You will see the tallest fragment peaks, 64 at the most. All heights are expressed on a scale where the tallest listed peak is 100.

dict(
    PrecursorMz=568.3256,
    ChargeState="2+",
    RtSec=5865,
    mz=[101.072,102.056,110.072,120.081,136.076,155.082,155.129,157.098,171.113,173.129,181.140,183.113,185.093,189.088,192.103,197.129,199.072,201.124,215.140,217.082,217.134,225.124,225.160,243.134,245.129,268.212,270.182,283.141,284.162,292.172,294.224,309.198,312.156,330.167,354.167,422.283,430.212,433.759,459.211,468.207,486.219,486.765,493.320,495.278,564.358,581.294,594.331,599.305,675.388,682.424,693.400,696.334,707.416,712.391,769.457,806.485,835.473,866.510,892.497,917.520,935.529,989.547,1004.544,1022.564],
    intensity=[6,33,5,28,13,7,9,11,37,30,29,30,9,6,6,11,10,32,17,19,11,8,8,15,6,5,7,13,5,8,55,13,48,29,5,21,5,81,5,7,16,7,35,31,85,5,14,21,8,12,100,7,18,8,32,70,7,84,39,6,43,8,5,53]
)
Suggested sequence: LSELEAALQR[Label:13C(6)]
Match confidence: secure, 99%
Modifications: a heavy SILAC label on R10
Calculated mass: 1134.6340 Da
Error: +2.3 ppm
Intensity explained: 54%
Backbone bonds with an ion: 9 of 9
From protein: Keratin, type II cytoskeletal 8 (KRT8, P05787)
Residues: 353-362
Protein's organism: Homo sapiens
Residues the ladder does not order: none
Fragment matches:
693.400	y6
564.358	y5
806.485	y7
1022.564	y9
312.156	b3-H2O
935.529	y8
493.320	y4
102.056	imm E
201.124	b2
173.129	a2
183.113	b2-H2O
181.140	y1
330.167	b3
422.283	y3
217.082	int SE
215.140	int EL-CO
243.134	int EL
309.198	y2
199.072	int SE-H2O
292.172	y2-NH3
675.388	y6-H2O
225.124	int EL-H2O
189.088	int SE-CO
101.072	imm Q
917.520	y8-H2O
1004.544	y9-H2O
459.211	int SELE

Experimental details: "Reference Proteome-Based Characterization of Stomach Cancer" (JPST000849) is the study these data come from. This sample is of Homo sapiens origin. Digestion enzyme: trypsin. The fragmentation method was HCD, and the measurements were made on Q Exactive.